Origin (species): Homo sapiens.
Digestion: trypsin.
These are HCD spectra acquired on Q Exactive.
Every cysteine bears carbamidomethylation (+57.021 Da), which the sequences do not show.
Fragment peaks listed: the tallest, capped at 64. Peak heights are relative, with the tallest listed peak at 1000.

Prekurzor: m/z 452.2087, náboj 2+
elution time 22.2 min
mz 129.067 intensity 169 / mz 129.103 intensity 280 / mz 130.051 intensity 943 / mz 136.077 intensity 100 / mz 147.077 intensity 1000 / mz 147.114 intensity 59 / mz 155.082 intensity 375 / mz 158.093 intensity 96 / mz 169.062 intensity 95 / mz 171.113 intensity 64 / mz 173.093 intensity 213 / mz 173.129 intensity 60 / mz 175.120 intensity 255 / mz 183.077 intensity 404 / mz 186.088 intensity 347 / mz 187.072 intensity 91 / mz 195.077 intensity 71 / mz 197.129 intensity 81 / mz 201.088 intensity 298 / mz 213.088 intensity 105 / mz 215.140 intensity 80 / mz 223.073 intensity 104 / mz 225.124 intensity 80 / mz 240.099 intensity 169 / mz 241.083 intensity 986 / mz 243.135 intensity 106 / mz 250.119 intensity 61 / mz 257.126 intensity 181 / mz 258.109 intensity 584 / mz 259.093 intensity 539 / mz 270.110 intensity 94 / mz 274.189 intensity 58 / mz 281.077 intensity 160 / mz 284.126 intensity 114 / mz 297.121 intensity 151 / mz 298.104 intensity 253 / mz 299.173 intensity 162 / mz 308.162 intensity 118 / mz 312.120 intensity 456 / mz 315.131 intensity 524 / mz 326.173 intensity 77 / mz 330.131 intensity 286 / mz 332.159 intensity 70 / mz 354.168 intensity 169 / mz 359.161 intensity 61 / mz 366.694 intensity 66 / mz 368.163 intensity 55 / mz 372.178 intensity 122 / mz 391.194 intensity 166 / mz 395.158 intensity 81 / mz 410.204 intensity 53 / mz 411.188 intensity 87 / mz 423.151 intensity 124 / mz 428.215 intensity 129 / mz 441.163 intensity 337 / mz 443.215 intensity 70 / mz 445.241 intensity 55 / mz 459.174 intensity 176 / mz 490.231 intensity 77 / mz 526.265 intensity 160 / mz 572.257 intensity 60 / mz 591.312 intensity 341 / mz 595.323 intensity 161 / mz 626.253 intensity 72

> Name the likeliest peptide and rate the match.
EAEELGQQ - high

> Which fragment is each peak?
147.077,y1
241.083,internal EE-H2O
130.051,y1-NH3
258.109,y2-NH3
259.093,internal EE
315.131,y3-NH3
312.120,b3-H2O
183.077,b2-H2O
186.088,internal GQ
441.163,b4-H2O
201.088,b2
330.131,b3
173.093,a2
257.126,y2-H2O
459.174,b4
129.067,y1-H2O
354.168,internal EEL-H2O
299.173,internal LGQ
428.215,y4-NH3
372.178,internal EEL
243.135,internal EL
158.093,internal GQ-CO
225.124,internal EL-H2O
215.140,internal EL-CO
443.215,internal AEEL
332.159,y3
171.113,internal LG
572.257,b5
445.241,y4

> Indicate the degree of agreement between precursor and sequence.
The calculated m/z equals 452.2063; accordingly, the error equals +5.2 ppm.

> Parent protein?
Gap junction alpha-8 protein (GJA8, P48165), residues 110 to 117.